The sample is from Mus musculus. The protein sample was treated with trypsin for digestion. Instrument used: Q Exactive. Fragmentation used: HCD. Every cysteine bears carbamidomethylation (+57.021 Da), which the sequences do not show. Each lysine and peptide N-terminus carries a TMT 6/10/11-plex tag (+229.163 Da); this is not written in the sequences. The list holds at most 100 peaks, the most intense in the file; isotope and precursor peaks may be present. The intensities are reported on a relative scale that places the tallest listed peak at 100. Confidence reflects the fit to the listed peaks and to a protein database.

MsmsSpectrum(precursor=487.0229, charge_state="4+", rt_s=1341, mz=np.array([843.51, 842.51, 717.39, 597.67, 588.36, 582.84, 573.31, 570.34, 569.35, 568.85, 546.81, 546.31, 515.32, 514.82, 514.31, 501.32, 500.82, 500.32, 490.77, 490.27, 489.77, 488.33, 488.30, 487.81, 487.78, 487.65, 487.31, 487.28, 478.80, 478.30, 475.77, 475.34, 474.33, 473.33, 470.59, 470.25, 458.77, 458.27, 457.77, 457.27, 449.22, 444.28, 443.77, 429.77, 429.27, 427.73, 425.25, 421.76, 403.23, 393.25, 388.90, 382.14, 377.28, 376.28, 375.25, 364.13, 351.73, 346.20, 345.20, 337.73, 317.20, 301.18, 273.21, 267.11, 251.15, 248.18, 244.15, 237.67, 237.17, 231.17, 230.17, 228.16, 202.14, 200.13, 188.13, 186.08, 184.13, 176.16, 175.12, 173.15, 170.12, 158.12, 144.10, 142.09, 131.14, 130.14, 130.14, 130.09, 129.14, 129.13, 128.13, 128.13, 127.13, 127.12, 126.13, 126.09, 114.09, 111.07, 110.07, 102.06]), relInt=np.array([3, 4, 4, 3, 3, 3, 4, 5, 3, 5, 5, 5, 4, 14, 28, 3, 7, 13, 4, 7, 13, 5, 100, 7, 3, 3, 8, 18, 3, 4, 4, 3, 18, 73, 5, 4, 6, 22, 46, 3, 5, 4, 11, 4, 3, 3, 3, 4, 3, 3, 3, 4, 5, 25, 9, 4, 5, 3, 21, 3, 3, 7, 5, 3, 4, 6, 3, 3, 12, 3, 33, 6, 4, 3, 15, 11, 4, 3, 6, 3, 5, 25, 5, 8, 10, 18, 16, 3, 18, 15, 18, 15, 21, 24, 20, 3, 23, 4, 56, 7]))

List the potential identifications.
#1 N[Deamidated]KM[Oxidation]EIHEDPK	confident, 99%

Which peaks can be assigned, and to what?
imm(E) at 102.06 | imm(H) at 110.07 | imm(H) iso1 at 111.07 | reporter ion at 126.13 | reporter ion at 127.12 | reporter ion at 127.13 | reporter ion at 128.13 | reporter ion at 128.13 | reporter ion at 129.13 | reporter ion at 129.14 | reporter ion at 130.14 | reporter ion at 130.14 | reporter ion at 131.14 | tag ion at 230.17 | tag ion iso1 at 231.17 | y2^2 at 237.17 | y2^2 iso1 at 237.67 | a1 at 317.20 | b1 at 345.20 | b1 iso1 at 346.20 | b2^2 at 351.73 | int HED-H2O at 364.13 | y1 at 376.28 | y1 iso1 at 377.28 | int HED at 382.14 | b3^2 at 425.25 | y5^2 at 427.73 | y2 at 473.33 | y2 iso1 at 474.33 | y2 iso2 at 475.34 | b4^2 at 489.77 | b4^2 iso1 at 490.27 | b4^2 iso2 at 490.77 | b5^2 at 546.31 | b5^2 iso1 at 546.81 | y3-H2O at 570.34 | y3 at 588.36 | y4 at 717.39

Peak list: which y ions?
y1, y2, y3, y4 and y5.